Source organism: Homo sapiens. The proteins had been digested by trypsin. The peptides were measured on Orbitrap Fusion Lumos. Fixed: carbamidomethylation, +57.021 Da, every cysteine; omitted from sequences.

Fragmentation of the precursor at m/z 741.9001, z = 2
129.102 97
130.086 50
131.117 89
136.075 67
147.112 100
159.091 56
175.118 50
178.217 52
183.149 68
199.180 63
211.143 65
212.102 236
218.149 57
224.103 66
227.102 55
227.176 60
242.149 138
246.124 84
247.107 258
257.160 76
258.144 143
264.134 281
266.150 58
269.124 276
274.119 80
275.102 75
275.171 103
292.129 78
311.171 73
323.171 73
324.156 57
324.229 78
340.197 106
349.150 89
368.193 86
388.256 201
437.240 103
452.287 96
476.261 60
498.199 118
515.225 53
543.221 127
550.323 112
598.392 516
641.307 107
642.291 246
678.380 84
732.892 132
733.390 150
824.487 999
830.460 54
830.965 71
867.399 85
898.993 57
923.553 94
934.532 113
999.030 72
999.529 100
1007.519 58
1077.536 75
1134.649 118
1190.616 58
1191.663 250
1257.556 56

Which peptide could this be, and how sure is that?
QYGPNVPEPILQK
Confidence: 0.99

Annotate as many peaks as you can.
y1-H2O+ (129.102) | y1-NH3+ (130.086) | immonium Y (136.075) | y1+ (147.112) | int PI-CO (183.149) | int IL-CO (199.180) | int PI (211.143) | int PN (212.102) | int PE (227.102) | int IL (227.176) | int LQ (242.149) | y2-H2O+ (257.160) | y2-NH3+ (258.144) | a2+ (264.134) | int GPN (269.124) | b2-H2O+ (274.119) | b2-NH3+ (275.102) | y2+ (275.171) | b2+ (292.129) | int PNV (311.171) | int PEP (324.156) | int PIL (324.229) | b3+ (349.150) | int GPNV (368.193) | y3+ (388.256) | int PEPI (437.240) | int PILQ (452.287) | b5-NH3+ (543.221) | int PEPIL (550.323) | y5+ (598.392) | b6-H2O+ (641.307) | b6-NH3+ (642.291) | int PEPILQ (678.380) | parent-H2O++ (732.892) | parent-NH3++ (733.390) | y7+ (824.487) | b8-H2O+ (867.399) | y8+ (923.553) | b10-H2O+ (1077.536) | y10+ (1134.649) | b11-H2O+ (1190.616) | y11+ (1191.663)

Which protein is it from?
von Willebrand factor A domain-containing protein 8 (VWA8, A3KMH1), residues 942 to 954.